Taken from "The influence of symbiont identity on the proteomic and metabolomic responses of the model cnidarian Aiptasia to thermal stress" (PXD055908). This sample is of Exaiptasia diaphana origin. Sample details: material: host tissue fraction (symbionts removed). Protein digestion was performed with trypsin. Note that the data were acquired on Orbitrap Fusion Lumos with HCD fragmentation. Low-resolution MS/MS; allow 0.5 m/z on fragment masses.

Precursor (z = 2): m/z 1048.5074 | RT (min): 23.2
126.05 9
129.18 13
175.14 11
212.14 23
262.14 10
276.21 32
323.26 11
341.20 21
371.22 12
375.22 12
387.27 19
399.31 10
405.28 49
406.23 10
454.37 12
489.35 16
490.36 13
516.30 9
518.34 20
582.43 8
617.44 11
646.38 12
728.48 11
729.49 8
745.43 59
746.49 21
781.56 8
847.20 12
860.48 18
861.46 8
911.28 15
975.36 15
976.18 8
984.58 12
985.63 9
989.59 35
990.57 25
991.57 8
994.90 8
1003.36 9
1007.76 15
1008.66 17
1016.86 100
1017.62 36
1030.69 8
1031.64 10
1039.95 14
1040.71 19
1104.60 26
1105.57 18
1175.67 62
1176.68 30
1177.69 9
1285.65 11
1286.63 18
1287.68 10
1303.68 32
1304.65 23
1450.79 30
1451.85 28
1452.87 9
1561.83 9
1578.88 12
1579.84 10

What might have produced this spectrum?
M[Oxidation]KEIQFQADEDQKNLSR (almost certain, 99%)

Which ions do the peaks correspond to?
1175.67: y10, 745.43: y6, 405.28: b3, 989.59: y8, 1303.68: y11, 276.21: b2, 1176.68: y10 isotope, 1450.79: y12, 1451.85: y12 isotope, 1104.60: y9, 990.57: y8 isotope, 1304.65: y11 isotope, 746.49: y6 isotope, 518.34: b4, 387.27: b3-H2O, 1105.57: y9 isotope, 860.48: y7, 1286.63: y11-NH3, 489.35: y4, 911.28: y15++, 1578.88: y13, 375.22: y3, 646.38: b5, 728.48: y6-NH3, 175.14: y1, 1285.65: y11-H2O, 617.44: y5, 406.23: b3 isotope, 1579.84: y13 isotope, 1287.68: y11-NH3 isotope, 262.14: y2, 1561.83: y13-NH3, 861.46: y7 isotope

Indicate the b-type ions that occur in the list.
b2, b3, b4 and b5.

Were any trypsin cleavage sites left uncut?
2, on the C-terminal side of K2 and K13.

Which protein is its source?
Myosin heavy chain (A0A913XA98), residues 1833 to 1849 (shared; other genes: 1).

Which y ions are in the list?
y1, y2, y3, y4, y5, y6, y7, y8, y9, y10, y11, y12, y13 and y15.